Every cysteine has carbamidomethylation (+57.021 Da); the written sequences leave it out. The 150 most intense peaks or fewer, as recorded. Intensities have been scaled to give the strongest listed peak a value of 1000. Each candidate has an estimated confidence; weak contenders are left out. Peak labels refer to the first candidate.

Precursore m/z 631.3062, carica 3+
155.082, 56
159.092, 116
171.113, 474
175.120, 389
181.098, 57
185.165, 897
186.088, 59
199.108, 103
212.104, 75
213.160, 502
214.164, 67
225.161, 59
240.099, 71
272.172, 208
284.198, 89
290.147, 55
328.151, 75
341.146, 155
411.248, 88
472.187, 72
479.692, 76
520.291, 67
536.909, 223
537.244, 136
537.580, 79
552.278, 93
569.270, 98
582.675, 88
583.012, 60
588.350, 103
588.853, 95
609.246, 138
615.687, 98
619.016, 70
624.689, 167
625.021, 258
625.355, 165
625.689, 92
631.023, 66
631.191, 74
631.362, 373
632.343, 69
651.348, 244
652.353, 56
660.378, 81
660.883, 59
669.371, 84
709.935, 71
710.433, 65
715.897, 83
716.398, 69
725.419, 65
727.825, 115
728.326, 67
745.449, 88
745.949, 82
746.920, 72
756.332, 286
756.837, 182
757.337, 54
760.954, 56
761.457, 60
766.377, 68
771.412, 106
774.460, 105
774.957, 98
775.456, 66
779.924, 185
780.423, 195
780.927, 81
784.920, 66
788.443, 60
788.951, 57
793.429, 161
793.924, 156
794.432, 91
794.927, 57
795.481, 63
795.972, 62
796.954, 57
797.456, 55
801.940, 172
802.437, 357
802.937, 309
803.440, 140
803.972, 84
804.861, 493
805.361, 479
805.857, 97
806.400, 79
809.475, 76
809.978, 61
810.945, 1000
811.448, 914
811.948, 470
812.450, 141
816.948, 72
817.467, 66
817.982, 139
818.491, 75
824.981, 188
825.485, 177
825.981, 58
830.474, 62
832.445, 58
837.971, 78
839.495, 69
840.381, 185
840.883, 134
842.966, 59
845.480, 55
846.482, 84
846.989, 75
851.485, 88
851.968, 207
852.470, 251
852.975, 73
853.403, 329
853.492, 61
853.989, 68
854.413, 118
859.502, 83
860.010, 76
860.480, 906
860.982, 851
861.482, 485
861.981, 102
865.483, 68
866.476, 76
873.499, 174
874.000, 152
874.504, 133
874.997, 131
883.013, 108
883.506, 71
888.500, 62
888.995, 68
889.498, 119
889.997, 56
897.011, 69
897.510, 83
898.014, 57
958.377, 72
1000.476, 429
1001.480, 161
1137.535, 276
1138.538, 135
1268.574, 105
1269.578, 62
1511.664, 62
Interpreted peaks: a(2)+ at 185.165, b(2)+ at 213.160, y(14)++ at 804.861, y(14)++ 13C at 805.361, y(8)+ at 1000.476, y(1)+ at 175.120, y(7)+ at 853.403, y(13)++ at 756.332, y(9)+ at 1137.535, y(5)+ at 651.348, y(14)+++ at 536.909, y(15)++ at 840.381, y(13)++ 13C at 756.837, y(8)+ 13C at 1001.480, internal-PGGE at 341.146, internal-PGGEMH at 609.246, y(14)+++ 13C at 537.244, y(9)+ 13C at 1138.538, y(15)++ 13C at 840.883, y(7)+ 13C at 854.413, y(12)++ at 727.825, y(10)+ at 1268.574, y(9)++ at 569.270, y(14)++ 13C2 at 805.857, y(4)+ at 552.278, b(3)+ at 284.198, y(14)+++ 13C2 at 537.580, internal-PGG at 212.104, internal-PGGEM at 472.187, y(6)+ at 766.377, b(2)+ 13C at 214.164, y(12)++ 13C at 728.326, y(10)+ 13C at 1269.578, y(13)+ at 1511.664, y(5)+ 13C at 652.353, y(2)+ at 290.147, y(13)++ 13C2 at 757.337
Leading candidate: VLAPGGEMHFSDVYVDR
Assignment confidence: 99%
Competing matches: none in contention
Chemical formula: C84H126N22O26S; Calculated monoisotopic mass: 1890.8934 Da; Mass error: +1.8 ppm; Intensity explained: 31%; Bond coverage: 13 of 16; Observed mass: 1890.897 Da; Order not fixed by the main ion series: V1-L2, G6-E7, Y14-V15

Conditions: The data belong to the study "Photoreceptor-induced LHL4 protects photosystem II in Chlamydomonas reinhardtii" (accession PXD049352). The sample comes from Chlamydomonas reinhardtii. The enzyme used for digestion was trypsin. Spectra were acquired on Orbitrap Exploris 480.